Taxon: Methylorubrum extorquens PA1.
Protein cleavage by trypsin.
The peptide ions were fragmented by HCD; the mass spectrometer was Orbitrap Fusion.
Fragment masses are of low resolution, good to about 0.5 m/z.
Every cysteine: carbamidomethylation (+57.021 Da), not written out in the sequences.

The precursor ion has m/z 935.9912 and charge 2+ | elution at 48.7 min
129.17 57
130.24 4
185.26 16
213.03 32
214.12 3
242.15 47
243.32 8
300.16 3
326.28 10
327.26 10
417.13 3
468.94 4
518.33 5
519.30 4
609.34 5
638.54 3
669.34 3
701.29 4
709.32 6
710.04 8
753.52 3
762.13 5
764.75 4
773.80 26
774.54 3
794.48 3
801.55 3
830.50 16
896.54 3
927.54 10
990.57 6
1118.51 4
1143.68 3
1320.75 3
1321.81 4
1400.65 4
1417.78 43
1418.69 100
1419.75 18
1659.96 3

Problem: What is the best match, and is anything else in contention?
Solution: LVLKPSDEEVNETLER, very high

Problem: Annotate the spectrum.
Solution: 417.13 -> y3 | 518.33 -> y4 | 1118.51 -> y9 | 1320.75 -> y11 | 1417.78 -> y12 | 709.32 -> y12++ | 773.80 -> y13++ | 213.03 -> b2 | 326.28 -> b3 | 638.54 -> b6 | 753.52 -> b7 | 1400.65 -> y12-NH3 | 185.26 -> a2

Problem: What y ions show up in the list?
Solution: y3, y4, y9, y11, y12 and y13.

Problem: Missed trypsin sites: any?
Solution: None were missed.

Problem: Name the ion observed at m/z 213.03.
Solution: Identity of m/z 213.03: b2 - the first 2 residues (LV), charge 1+.